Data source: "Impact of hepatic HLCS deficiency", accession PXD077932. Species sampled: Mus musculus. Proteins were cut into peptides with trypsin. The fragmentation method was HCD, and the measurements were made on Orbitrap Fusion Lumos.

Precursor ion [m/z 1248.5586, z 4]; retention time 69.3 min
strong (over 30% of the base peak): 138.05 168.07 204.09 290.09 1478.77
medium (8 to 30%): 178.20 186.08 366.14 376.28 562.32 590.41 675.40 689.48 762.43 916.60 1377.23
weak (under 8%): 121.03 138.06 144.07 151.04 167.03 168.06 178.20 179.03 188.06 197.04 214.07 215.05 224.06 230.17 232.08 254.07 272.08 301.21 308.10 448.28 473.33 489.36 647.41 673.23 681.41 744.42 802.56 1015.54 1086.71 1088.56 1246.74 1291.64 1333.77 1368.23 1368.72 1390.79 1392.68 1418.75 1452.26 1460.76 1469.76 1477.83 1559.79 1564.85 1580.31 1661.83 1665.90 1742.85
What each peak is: no ion series assigned
Putative IDs: no confident match